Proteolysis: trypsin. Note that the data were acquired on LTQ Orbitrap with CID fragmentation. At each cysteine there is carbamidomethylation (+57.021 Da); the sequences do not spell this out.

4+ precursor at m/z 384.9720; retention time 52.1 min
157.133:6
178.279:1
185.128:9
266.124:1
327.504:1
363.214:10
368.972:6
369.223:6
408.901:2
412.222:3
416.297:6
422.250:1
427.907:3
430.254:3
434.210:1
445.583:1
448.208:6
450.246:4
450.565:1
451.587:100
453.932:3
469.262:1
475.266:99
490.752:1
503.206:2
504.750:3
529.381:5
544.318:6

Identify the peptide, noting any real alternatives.
IAAGHPSM(ox)NLLLRK (0.90) or IAAGHP(ox)SMNLLLRK (0.05)
Localization is not certain.

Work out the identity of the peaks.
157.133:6 [a2]
178.279:1 [?]
185.128:9 [b2]
266.124:1 [internal AGH]
327.504:1 [?]
363.214:10 [y9 3+]
368.972:6 [precursor-CH4SO 4+]
369.223:6 [precursor-CH4SO 4+ isotope]
408.901:2 [y10 3+]
412.222:3 [?]
416.297:6 [y3]
422.250:1 [a5]
427.907:3 [y11 3+]
430.254:3 [?]
434.210:1 [?]
445.583:1 [?]
448.208:6 [b9 2+]
450.246:4 [b5]
450.565:1 [?]
451.587:100 [y12 3+]
453.932:3 [?]
469.262:1 [?]
475.266:99 [y13 3+]
490.752:1 [?]
503.206:2 [?]
504.750:3 [b10 2+]
529.381:5 [y4]
544.318:6 [y9 2+]

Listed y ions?
y3, y4, y9, y10, y11, y12 and y13.

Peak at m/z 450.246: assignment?
mz=450.246; ion=b5; description=the first 5 residues (IAAGH), charge 1+

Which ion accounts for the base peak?
The ion at m/z 451.587 is y12 3+, corresponding to the last 12 residues (AGHPSMNLLLRK), charge 3+.

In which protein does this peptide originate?
Isocitrate dehydrogenase [NAD] subunit alpha, mitochondrial (Idh3a, Q9D6R2), residues 103 to 116.